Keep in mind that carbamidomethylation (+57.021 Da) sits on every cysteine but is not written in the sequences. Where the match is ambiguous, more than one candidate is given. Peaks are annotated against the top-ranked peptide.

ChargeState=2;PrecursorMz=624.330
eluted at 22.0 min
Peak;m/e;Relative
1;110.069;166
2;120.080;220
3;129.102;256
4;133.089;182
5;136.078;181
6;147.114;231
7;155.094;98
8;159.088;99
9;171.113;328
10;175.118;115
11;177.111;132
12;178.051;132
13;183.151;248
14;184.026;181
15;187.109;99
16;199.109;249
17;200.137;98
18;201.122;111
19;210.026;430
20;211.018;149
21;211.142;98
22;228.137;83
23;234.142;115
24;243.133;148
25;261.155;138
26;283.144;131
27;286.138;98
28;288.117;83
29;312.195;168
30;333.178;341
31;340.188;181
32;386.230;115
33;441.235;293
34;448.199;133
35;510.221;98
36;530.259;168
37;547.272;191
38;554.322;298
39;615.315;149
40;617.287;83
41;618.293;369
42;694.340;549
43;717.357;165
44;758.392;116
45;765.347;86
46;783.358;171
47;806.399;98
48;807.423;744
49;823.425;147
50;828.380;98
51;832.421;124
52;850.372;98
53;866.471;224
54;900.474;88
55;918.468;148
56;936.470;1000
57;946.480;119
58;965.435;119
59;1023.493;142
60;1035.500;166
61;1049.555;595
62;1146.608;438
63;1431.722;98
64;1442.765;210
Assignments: 120.080 (imm(F)); 129.102 (y1-H2O); 147.114 (y1); 171.113 (a2); 199.109 (b2); 243.133 (internal IE); 312.195 (b3); 333.178 (y3); 340.188 (internal PIE); 441.235 (b4); 448.199 (y4); 547.272 (y5); 554.322 (b5); 615.315 (precursor-H2O 2+); 694.340 (y6); 807.423 (y7); 918.468 (y8-H2O); 936.470 (y8); 1049.555 (y9); 1146.608 (y10)
Match: TPIEIFVDGEK
Est. probability: 99%
Not ruled out: none in contention
Mods: none; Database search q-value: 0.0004; Measured neutral mass: 1246.645 Da; Order not fixed by the main ion series: G9-E10

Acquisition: Sample organism: Bacillus thuringiensis. Digested with trypsin. Instrument = TripleTOF 6600.